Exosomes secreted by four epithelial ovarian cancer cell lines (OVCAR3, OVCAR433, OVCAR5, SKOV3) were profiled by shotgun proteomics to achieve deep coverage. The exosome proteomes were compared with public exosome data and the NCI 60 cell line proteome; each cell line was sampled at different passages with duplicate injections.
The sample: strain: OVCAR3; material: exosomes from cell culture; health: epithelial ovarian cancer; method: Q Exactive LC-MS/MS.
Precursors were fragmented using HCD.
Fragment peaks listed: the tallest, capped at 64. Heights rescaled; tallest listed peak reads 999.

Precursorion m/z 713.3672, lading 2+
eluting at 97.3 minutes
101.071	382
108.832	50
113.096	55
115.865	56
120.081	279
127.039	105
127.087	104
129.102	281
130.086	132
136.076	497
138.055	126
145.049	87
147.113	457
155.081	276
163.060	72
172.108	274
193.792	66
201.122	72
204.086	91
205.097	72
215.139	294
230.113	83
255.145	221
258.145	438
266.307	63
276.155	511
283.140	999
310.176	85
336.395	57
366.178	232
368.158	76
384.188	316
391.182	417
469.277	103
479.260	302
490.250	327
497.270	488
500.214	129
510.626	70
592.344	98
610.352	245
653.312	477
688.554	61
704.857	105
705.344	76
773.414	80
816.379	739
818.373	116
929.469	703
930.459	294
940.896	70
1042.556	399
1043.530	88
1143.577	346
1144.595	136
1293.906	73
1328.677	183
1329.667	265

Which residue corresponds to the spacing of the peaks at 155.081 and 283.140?
gap=128.059; residue=glutamine (Q); residue mass=128.059

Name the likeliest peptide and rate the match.
PGQTLIYYVDEK - 99%

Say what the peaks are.
147.113 [y1], 276.155 [y2], 391.182 [y3], 490.250 [y4], 653.312 [y5], 816.379 [y6], 929.469 [y7], 1042.556 [y8], 1143.577 [y9], 1328.677 [y11], 155.081 [b2], 283.140 [b3], 384.188 [b4], 497.270 [b5], 610.352 [b6], 773.414 [b7], 129.102 [y1-H2O], 130.086 [y1-NH3], 258.145 [y2-H2O], 366.178 [b4-H2O], 479.260 [b5-H2O], 592.344 [b6-H2O], 127.087 [a2], 255.145 [a3], 469.277 [a5], 704.857 [precursor-NH3++], 215.139 [TL internal], 230.113 [QT internal], 101.071 [Q immonium], 136.076 [Y immonium]

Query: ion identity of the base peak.
m/z 283.140 corresponds to b3, i.e. the first 3 residues (PGQ), charge 1+.

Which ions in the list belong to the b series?
b2, b3, b4, b5, b6 and b7.